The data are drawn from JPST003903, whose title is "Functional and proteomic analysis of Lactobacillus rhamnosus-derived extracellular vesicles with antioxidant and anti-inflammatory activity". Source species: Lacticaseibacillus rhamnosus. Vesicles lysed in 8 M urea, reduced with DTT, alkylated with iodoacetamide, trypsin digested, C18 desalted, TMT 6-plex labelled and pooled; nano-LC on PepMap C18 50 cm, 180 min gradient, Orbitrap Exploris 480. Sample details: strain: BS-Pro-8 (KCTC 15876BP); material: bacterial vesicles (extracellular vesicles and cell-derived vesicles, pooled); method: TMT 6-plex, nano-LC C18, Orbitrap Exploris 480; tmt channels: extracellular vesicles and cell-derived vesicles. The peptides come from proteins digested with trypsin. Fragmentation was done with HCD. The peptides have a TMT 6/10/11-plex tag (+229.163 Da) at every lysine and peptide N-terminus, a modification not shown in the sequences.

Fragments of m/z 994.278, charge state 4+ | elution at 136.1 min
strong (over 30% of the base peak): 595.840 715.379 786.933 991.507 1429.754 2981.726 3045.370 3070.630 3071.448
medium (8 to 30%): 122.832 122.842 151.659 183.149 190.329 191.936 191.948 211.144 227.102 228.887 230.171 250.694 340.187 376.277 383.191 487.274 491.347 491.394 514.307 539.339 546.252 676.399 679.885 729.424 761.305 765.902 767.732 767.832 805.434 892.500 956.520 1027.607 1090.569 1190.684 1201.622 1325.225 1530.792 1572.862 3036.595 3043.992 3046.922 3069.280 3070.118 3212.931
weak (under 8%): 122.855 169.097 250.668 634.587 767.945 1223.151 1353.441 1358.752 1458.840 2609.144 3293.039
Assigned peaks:
| m/z | ion |
|---|---|
| 786.93 | b12²⁺ |
| 1429.75 | y10 |
| 715.38 | y10²⁺ |
| 595.84 | b8²⁺ |
| 991.51 | y6 |
| 679.89 | b10²⁺ |
| 1190.68 | b8 |
| 1572.86 | b12 |
| 539.34 | y2 |
| 383.19 | int PAVD |
| 956.52 | b15²⁺ |
| 729.42 | b11²⁺ |
| 1090.57 | y7 |
| 676.40 | y3 |
| 1530.79 | y11 |
| 765.90 | y11²⁺ |
| 514.31 | b7²⁺ |
| 376.28 | y1 |
| 183.15 | int PL-CO |
| 211.14 | int PL |
| 340.19 | int PLE |
| 1201.62 | y20²⁺ |
| 805.43 | y4 |
| 230.17 | cleaved tag |
| 227.10 | int PE |
| 1027.61 | b7 |
| 169.10 | int PA |
| 1358.75 | b10 |
Peptide: RLTEQGIYPAVDPLESSSSALTPEIVGEEHYK (0.90)
Elemental formula: C171[13C]8H283N41[15N]2O58; Calculated mass: 3973.0726 Da; Intensity explained: 49%; Bonds covered: 14 of 31; From protein: ATP synthase subunit beta (atpD, A0A171J9P8); Species: Lacticaseibacillus rhamnosus; Precursor neutral mass: 3973.083 Da